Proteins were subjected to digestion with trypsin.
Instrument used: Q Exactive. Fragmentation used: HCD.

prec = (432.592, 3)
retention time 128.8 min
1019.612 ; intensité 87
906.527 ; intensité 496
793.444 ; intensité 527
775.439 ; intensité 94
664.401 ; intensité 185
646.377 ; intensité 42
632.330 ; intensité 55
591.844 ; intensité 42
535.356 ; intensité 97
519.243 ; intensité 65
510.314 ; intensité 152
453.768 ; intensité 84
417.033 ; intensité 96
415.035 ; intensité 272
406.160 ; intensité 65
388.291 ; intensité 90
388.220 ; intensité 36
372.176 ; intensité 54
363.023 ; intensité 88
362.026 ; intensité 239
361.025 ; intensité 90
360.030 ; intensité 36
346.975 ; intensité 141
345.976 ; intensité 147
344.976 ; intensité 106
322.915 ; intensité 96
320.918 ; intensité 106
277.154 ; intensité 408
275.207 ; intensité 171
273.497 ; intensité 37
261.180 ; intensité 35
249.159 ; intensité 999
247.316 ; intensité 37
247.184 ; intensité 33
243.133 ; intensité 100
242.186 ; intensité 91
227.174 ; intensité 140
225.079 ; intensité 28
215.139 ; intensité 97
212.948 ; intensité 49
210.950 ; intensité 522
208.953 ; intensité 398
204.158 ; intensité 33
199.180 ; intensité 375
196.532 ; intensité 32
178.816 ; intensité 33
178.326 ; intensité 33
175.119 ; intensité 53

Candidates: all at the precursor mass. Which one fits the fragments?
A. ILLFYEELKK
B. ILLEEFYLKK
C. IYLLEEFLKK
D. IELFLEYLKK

IYLLEEFLKK, candidate C.

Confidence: 99%
Peak labels:
199.180  internal LL-CO
215.139  internal LE-CO
227.174  internal LL
242.186  internal LK
243.133  internal LE
249.159  a2
275.207  y2
277.154  b2
372.176  internal LEE
388.220  y6-H2O²⁺
388.291  y3
406.160  internal EEF
453.768  y7²⁺
510.314  y8²⁺
519.243  internal LEEF
535.356  y4
591.844  y9²⁺
664.401  y5
775.439  y6-H2O
793.444  y6
906.527  y7
1019.612  y8